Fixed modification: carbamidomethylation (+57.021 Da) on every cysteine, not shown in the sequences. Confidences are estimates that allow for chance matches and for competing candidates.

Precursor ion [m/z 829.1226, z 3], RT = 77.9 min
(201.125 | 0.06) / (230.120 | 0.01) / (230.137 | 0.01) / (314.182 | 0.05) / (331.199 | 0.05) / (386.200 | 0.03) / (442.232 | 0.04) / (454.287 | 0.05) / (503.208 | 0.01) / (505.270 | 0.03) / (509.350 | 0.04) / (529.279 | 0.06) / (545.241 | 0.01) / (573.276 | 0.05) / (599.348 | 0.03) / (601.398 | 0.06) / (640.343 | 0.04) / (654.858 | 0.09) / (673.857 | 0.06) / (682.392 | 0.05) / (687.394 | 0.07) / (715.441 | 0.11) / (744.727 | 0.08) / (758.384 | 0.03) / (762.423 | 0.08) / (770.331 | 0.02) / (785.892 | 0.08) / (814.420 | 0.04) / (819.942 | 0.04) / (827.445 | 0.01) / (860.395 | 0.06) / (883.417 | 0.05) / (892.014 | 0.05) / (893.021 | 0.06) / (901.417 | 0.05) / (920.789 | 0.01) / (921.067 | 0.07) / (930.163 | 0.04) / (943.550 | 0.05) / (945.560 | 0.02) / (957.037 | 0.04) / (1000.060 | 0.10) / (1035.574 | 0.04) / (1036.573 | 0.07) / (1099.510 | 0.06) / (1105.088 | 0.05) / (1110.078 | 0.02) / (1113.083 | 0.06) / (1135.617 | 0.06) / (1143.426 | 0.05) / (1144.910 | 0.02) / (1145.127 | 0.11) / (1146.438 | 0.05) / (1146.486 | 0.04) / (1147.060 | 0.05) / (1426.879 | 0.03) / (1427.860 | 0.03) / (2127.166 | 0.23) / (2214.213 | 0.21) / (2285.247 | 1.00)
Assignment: TVASGASEQDIIEKIDIGGISLIR
Assignment confidence: high, 90%
Other contenders: n/a
PTMs: none | Formula: C107H185N29O38 | Monoisotopic mass: 2484.3435 Da | Matched intensity: 46% | Protein match: Bifunctional purine biosynthesis protein PurH (purH, A0A1M5GMY3) | Organism: Flavobacterium johnsoniae | Measured neutral mass: 2484.346 Da | Order taken from the database: T1-V2, S7-E8, Q9-I11, I12-I15, D16-I17, I20-R24
Ion assignments:
y22	2285.247
y20	2127.166
y21	2214.213
y7	715.441
y18²⁺	1000.060
y5	601.398
b2	201.125
y16²⁺	892.014
y9	943.550
y19²⁺	1035.574
y13	1426.879

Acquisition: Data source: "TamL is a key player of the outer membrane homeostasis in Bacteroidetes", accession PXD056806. Sample source (organism): Flavobacterium johnsoniae. Proteins were proteolysed with trypsin. Mass spectrometer used: timsTOF Pro.